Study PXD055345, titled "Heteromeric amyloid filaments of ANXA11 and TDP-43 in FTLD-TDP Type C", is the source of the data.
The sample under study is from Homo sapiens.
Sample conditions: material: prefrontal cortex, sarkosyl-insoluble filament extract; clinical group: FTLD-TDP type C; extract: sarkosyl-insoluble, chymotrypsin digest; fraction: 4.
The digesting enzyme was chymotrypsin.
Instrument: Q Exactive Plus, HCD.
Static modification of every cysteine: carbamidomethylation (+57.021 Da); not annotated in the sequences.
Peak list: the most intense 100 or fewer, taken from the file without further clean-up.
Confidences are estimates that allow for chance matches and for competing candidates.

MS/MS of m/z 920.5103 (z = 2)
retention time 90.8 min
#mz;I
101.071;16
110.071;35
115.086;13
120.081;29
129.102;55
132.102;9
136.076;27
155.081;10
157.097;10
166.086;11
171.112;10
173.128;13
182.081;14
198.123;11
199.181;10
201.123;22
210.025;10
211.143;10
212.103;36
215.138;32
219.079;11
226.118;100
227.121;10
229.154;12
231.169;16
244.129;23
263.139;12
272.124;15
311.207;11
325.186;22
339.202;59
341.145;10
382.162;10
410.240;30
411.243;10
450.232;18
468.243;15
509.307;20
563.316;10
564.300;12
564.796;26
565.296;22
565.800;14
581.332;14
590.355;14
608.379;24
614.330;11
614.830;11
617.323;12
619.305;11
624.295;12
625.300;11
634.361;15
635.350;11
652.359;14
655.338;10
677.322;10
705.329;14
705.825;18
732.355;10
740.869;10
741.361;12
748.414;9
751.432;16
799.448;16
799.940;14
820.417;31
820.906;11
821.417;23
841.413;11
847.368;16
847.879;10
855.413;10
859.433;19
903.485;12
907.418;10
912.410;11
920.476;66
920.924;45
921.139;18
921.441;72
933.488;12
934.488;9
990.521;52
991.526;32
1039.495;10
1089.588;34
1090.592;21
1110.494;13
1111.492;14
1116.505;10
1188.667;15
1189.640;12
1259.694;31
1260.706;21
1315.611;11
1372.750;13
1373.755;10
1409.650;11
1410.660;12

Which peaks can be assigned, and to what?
[(101.071, "imm Q"), (132.102, "y1"), (215.138, "a2"), (231.169, "y2"), (339.202, "int. LPQ"), (410.240, "int. PQIA"), (411.243, "int. PQIA 13C"), (450.232, "b4-H2O"), (468.243, "b4"), (509.307, "int. PQIAV"), (563.316, "b5-H2O"), (564.300, "b5-NH3"), (581.332, "b5"), (590.355, "y6"), (608.379, "int. PQIAVV"), (634.361, "b6-H2O"), (635.350, "b6-NH3"), (652.359, "b6"), (748.414, "y8"), (751.432, "b7"), (799.448, "y17^2"), (933.488, "y10"), (934.488, "y10 13C"), (990.521, "y11"), (991.526, "y11 13C"), (1089.588, "y12"), (1090.592, "y12 13C"), (1188.667, "y13"), (1259.694, "y14"), (1260.706, "y14 13C"), (1372.750, "y15"), (1373.755, "y15 13C")]

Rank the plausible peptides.
ELPQIAVVGGQSAGKSSVL
P(correct): 99%

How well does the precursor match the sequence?
A theoretical m/z of 920.5124 puts the error at -2.2 ppm.

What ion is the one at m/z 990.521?
m/z 990.521 is due to y11, that is, the last 11 residues (GGQSAGKSSVL), charge 1+.

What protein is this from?
Dynamin-3 (DNM3, Q9UQ16), residues 30 to 48.

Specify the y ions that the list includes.
y1, y2, y6, y8, y10, y11, y12, y13, y14, y15 and y17.